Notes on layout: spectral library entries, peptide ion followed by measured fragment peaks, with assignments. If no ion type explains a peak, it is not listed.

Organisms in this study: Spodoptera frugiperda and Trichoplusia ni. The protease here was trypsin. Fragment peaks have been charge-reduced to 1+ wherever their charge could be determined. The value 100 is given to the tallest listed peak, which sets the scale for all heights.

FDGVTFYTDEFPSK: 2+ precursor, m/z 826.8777
120.081 92 immonium F
129.102 41 y1-H2O
130.087 7 y1-NH3
136.076 19 immonium Y
147.113 19 y1
157.097 7 internal-GV
185.092 7 internal-PS
201.123 7 internal-VT
216.134 5 y2-H2O
221.128 16 internal-TF-CO
231.114 6 internal-TF-H2O
234.145 17 y2
235.107 19 a2
240.134 8 internal-GVT-H2O
245.076 5 internal-DE
249.123 15 internal-TF
258.144 10 internal-GVT
263.103 63 b2
272.123 8 internal-DGV
311.139 5 internal-FY
313.187 11 y3-H2O
320.124 91 b3
331.197 100 y3
346.124 8 internal-TDE
380.145 4 internal-YTD
391.198 28 a4
392.145 5 internal-DEF
394.174 4 internal-TFY-H2O
412.185 11 internal-TFY
419.191 6 b4
478.267 33 y4
493.192 5 internal-TDEF
502.231 6 b5-H2O
509.188 8 internal-YTDE
520.238 4 b5
589.300 5 y5-H2O
607.308 12 y5
722.337 10 y6
823.384 20 y7
986.445 29 y8
1133.515 20 y9
1234.564 32 y10
Assignment confidence: very strong, 99%

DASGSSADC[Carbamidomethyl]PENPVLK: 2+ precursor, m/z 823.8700
129.102 14 y1-H2O
130.086 16 y1-NH3
133.043 5 immonium C(cam)
145.061 17 internal-SG
147.113 32 y1
159.076 56 a2
169.133 9 internal-PV-CO
187.071 58 b2
197.128 16 internal-PV
214.082 19 internal-SGS-H2O
227.103 7 internal-PE
232.093 14 internal-SGS
242.186 6 y2-H2O
246.108 5 a3
256.092 23 b3-H2O
260.197 42 y2
274.103 24 b3
276.065 8 internal-DC[Carbamidomethyl]
310.212 12 internal-PVL
311.171 9 internal-NPV
313.115 27 b4-H2O
331.125 13 b4
341.145 36 internal-PEN
387.132 5 internal-C[Carbamidomethyl]PE
400.146 20 b5-H2O
418.156 13 b5
434.133 6 internal-SADC[Carbamidomethyl]
438.201 6 internal-PENP
456.318 100 y4
487.179 14 b6-H2O
501.176 7 internal-C[Carbamidomethyl]PEN
505.189 8 b6
537.266 13 internal-PENPV
553.337 6 y5-NH3
558.215 5 b7-H2O
570.360 29 y5
650.350 9 internal-PENPVL
699.405 5 y6
796.455 92 y7
939.464 6 y8-NH3
956.486 48 y8
1071.513 41 y9
1142.549 24 y10
1229.581 25 y11
1316.614 8 y12
1373.631 8 y13
Assignment confidence: very strong, 99%